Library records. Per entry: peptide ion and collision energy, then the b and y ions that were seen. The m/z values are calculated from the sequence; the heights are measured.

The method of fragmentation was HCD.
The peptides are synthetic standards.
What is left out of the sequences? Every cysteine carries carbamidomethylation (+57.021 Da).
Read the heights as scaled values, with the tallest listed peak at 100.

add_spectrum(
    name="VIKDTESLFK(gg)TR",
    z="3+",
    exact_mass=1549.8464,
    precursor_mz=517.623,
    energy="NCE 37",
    peaks=[(175.119,15,"y1"),(276.167,26,"y2"),(333.190,12,"y4 2+"),(456.282,6,"b4"),(518.305,54,"y3"),(665.373,100,"y4"),(669.854,6,"y10 2+"),(773.404,8,"b7"),(778.457,13,"y5"),(865.489,20,"y6"),(994.532,5,"y7"),(1095.579,6,"y8"),(1210.606,12,"y9")]
)

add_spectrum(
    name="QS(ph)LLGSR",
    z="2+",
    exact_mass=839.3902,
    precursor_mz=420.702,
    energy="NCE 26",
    peaks=[(175.119,4,"y1"),(216.632,3,"y4 2+"),(262.151,7,"y2"),(296.064,2,"b2"),(319.172,100,"y3"),(409.148,2,"b3"),(432.257,46,"y4"),(545.341,10,"y5"),(712.339,4,"y6")]
)

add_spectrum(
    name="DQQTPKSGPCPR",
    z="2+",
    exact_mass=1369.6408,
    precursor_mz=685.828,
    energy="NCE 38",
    peaks=[(244.093,30,"b2"),(272.172,6,"y2"),(372.151,13,"b3"),(401.205,3,"y7 2+"),(449.732,12,"y8 2+"),(473.199,6,"b4"),(500.256,5,"y9 2+"),(529.255,6,"y4"),(586.277,15,"y5"),(628.314,3,"y11 2+"),(673.309,32,"y6"),(801.404,8,"y7"),(898.456,100,"y8"),(999.504,18,"y9"),(1127.563,9,"y10")]
)

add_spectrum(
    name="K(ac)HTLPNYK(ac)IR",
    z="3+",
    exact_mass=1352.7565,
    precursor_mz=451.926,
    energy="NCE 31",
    peaks=[(175.119,62,"y1"),(288.203,99,"y2"),(308.172,90,"b2"),(311.190,12,"y4 2+"),(409.219,62,"b3"),(416.737,20,"y6 2+"),(458.309,100,"y3"),(522.303,95,"b4"),(621.372,92,"y4"),(733.399,25,"b6"),(735.415,43,"y5"),(832.468,6,"y6"),(896.462,27,"b7")]
)

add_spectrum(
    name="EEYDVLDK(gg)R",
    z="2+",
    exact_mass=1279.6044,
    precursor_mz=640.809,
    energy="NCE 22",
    peaks=[(175.119,7,"y1"),(259.092,30,"b2"),(372.722,2,"y5 2+"),(417.257,41,"y2"),(422.156,6,"b3"),(430.235,3,"y6 2+"),(511.767,41,"y7 2+"),(532.284,52,"y3"),(537.183,15,"b4"),(576.288,5,"y8 2+"),(636.251,20,"b5"),(645.368,100,"y4"),(744.436,32,"y5"),(749.335,7,"b6"),(859.463,38,"y6"),(864.362,10,"b7"),(1022.527,39,"y7"),(1106.500,3,"b8")]
)

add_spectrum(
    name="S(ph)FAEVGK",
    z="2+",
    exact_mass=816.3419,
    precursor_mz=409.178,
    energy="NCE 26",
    peaks=[(147.113,7,"y1"),(204.134,17,"y2"),(252.145,2,"y5 2+"),(303.203,16,"y3"),(315.074,2,"b2"),(325.679,3,"y6 2+"),(386.111,2,"b3"),(432.245,34,"y4"),(503.282,100,"y5"),(650.351,31,"y6")]
)

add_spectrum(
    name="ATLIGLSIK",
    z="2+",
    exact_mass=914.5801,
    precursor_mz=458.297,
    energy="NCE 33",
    peaks=[(147.113,21,"y1"),(173.092,28,"b2"),(260.197,21,"y2"),(286.176,6,"b3"),(315.713,2,"y6 2+"),(347.229,34,"y3"),(460.313,9,"y4"),(517.334,100,"y5"),(630.419,76,"y6"),(743.503,38,"y7"),(844.550,4,"y8")]
)

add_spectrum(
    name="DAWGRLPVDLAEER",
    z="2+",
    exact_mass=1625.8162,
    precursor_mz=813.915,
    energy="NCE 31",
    peaks=[(175.119,18,"y1"),(304.162,27,"y2"),(373.151,3,"b3"),(430.172,2,"b4"),(464.740,1,"y8 2+"),(504.241,2,"y4"),(505.756,2,"b9 2+"),(562.298,2,"b10 2+"),(586.273,10,"b5"),(599.333,2,"y10 2+"),(617.325,61,"y5"),(627.844,2,"y11 2+"),(699.357,5,"b6"),(720.883,4,"y12 2+"),(732.352,3,"y6"),(756.402,100,"y13 2+"),(895.478,10,"b8"),(928.473,30,"y8"),(1010.505,51,"b9"),(1041.557,13,"y9"),(1123.589,3,"b10"),(1194.627,6,"b11"),(1323.669,13,"b12"),(1452.712,6,"b13")]
)

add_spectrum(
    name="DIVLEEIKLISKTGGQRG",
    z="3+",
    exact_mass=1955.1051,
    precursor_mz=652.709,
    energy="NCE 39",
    peaks=[(229.118,100,"b2"),(328.187,37,"b3"),(352.196,5,"y7 2+"),(360.199,2,"y3"),(417.220,8,"y4"),(441.271,4,"b4"),(452.254,3,"y9 2+"),(474.242,31,"y5"),(508.796,6,"y10 2+"),(570.313,3,"b5"),(572.844,21,"y11 2+"),(575.290,57,"y6"),(629.385,12,"y12 2+"),(693.907,10,"y13 2+"),(703.385,20,"y7"),(758.428,18,"y14 2+"),(790.417,79,"y8"),(814.970,17,"y15 2+"),(864.504,11,"y16 2+"),(903.501,64,"y9"),(1016.585,58,"y10"),(1144.680,29,"y11"),(1257.764,6,"y12")]
)